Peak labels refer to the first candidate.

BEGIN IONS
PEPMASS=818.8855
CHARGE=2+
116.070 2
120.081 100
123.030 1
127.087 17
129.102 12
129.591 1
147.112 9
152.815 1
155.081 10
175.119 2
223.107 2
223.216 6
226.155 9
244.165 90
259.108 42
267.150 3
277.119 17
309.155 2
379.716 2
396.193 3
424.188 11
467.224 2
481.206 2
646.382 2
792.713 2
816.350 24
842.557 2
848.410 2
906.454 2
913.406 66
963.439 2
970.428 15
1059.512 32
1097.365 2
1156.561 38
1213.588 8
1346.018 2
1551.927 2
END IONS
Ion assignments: 147.112 y1+ +K, 244.165 y2+ +P, 848.410 y8+, 1059.512 y11+ +PGG, 1156.561 y12+ +P, 1213.588 y13+ +G, 277.119 b2+ +[+42.0106]-SF, 424.188 b3+ +F, 481.206 b4+ +G, 129.102 y1-H2O+, 226.155 y2-H2O+, 259.108 b2-H2O+, 396.193 a3+, 127.087 int. GP-CO, 155.081 int. GP, 309.155 int. GPPG, 467.224 int. PPGGTG, 120.081 imm. F
Candidates, best first: {"[+42.0106]-SFFGPPGGTGPSFDPK": 0.90}
Modified residues: acetylation on the N-terminus
Matched intensity: 74%
Bond coverage: 7 of 15
Source protein: HNH nuclease domain-containing protein (NVIE_029920, A0A060HL76)
Location: 2-17
Observed mass: 1635.756 Da
Residues whose order the peaks leave open: S1-F2, P6-G8, T9-D14

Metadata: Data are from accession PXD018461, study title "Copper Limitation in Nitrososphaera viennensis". The sample material stems from Nitrososphaera viennensis EN76. Sample conditions: strain: EN76; material: cells; treatment: copper limitation (TETA chelator); time: 13 days; extract: TRIzol protein extract. The proteins were cleaved with trypsin. What were the spectra measured on? Q Exactive Plus. The peak lists were processed by MaxQuant, which moves fragments of known charge to their 1+ m/z.